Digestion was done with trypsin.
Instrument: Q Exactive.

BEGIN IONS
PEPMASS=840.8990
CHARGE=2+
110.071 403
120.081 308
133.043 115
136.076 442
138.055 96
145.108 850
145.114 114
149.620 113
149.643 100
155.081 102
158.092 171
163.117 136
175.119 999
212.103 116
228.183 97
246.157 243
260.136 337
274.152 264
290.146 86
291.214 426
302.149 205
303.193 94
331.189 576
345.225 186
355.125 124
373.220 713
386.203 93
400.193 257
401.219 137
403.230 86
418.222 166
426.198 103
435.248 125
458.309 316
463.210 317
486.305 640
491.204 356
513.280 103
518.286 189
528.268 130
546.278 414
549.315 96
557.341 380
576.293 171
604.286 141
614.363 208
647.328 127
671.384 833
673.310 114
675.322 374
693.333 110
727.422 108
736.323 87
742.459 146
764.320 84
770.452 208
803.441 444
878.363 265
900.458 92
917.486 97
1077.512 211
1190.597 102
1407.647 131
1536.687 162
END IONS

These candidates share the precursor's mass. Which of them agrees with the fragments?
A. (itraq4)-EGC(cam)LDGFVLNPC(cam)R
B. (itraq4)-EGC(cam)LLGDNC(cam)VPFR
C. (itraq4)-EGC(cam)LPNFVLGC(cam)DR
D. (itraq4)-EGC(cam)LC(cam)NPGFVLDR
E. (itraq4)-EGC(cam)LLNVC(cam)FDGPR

Answer: D
Matched b and y fragment ions: 7 for A, 7 for B, 8 for C, 13 for D and 7 for E.

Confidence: high, 99%
Peak annotations:
120.08 → Imm-F
133.04 → Imm-C(cam)
145.11 → tag ion
158.09 → y1-NH3
175.12 → y1
246.16 → a1
274.15 → b1
290.15 → y2
302.15 → internal PGF
386.20 → y3-NH3
401.22 → internal PGFV
403.23 → y3
463.21 → a3
491.20 → b3
576.29 → a4
604.29 → b4
736.32 → a5
764.32 → b5
803.44 → y7
878.36 → b6
900.46 → y8-NH3
917.49 → y8
1077.51 → y9
1190.60 → y10
1407.65 → y12